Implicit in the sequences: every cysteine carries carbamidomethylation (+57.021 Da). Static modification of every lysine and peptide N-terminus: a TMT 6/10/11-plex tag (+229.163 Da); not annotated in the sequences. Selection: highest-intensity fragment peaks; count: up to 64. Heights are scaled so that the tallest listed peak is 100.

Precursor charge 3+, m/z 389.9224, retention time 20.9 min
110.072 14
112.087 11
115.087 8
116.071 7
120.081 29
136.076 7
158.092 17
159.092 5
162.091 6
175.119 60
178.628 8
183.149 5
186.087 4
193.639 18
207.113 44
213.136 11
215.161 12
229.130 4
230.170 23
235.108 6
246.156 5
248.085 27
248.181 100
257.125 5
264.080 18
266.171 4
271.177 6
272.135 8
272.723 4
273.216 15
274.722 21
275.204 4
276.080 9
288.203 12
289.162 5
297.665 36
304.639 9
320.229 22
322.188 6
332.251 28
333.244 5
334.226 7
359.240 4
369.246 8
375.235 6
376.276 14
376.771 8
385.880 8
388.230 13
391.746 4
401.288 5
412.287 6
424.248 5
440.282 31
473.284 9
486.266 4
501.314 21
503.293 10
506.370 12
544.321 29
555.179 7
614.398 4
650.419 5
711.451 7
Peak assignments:
175.119 → y1 +R
289.162 → y2 +N
388.230 → y3 +V
501.314 → y4 +L
614.398 → y5 +I
711.451 → y6 +P
391.746 → y7²⁺ +A
193.639 → b1²⁺ +R
334.226 → b4²⁺ +API
158.092 → y1-NH3
272.135 → y2-NH3
440.282 → b2-NH3
650.419 → b4-NH3
112.087 → imm R-NH3
230.170 → intact tag
Call: RAPILVNR
How sure: 99%
Alternative assignments: none
Modifications: only the fixed ones | Backbone bonds with an ion: 7 of 7 | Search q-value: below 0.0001 | Measured neutral mass: 1166.745 Da | Order not fixed by the main ion series: none

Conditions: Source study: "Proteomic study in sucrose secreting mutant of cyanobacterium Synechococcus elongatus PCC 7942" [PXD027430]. Taxonomy: Synechococcus elongatus PCC 7942 = FACHB-805. Experimental condition: strain: PCC 7942. Proteins were cut into peptides with trypsin. Mass spectrometer used: Q Exactive HF.